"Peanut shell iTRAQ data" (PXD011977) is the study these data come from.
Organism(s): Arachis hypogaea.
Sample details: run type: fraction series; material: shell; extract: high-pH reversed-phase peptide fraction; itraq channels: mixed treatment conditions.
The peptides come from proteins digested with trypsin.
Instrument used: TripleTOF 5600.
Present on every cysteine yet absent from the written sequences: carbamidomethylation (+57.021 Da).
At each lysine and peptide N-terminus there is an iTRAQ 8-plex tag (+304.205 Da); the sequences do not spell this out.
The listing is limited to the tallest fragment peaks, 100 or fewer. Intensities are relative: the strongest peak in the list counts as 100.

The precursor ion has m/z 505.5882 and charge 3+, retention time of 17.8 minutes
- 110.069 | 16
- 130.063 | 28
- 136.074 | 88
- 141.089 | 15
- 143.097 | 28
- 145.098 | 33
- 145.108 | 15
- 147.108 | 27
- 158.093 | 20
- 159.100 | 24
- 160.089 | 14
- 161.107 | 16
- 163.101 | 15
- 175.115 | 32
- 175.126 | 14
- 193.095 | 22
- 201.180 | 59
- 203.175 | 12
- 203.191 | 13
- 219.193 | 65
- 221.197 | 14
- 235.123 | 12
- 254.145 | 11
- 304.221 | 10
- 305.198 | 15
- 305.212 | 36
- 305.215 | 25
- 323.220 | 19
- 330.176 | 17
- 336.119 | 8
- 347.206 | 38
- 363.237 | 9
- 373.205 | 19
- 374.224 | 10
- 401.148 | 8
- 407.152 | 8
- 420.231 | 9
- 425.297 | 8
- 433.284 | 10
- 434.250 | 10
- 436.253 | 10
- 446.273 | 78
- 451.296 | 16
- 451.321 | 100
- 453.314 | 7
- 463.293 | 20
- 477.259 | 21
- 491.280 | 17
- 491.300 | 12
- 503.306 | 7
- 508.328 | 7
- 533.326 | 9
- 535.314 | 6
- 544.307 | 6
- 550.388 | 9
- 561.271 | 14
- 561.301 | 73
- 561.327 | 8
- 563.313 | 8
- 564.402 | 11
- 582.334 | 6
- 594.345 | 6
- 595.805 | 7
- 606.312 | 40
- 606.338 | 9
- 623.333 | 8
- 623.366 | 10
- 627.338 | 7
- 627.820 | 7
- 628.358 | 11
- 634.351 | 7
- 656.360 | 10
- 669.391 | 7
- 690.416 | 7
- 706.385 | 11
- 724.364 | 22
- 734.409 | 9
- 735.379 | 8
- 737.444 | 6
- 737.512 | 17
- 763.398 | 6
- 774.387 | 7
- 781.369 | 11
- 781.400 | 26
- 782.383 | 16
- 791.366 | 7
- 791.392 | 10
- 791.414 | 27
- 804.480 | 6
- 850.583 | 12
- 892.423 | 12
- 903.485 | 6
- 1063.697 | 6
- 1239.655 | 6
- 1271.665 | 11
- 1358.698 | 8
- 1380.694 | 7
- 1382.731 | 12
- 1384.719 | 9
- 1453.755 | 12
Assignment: WDQGYDVTAR
Assignment confidence: near certain
Next best: none close
Molecular formula: C60[13C]7H99N18[15N]O21
Calculated mass: 1513.7468 Da
Share of listed intensity explained: 29%
Bond coverage: 7 of 9
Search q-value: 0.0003
Measured neutral mass: 1513.743 Da
Residues the ladder does not order: T8-R10
Fragment annotation:
* 136.074 = imm(Y)
* 158.093 = y1-NH3
* 305.212 = tag ion
* 330.176 = y3-NH3
* 336.119 = int. GYD
* 347.206 = y3
* 446.273 = y4
* 463.293 = a1
* 491.300 = b1
* 561.301 = y5
* 606.312 = b2
* 706.385 = a3
* 724.364 = y6
* 774.387 = b4-NH3
* 781.369 = y7
* 791.392 = b4
* 892.423 = y8-NH3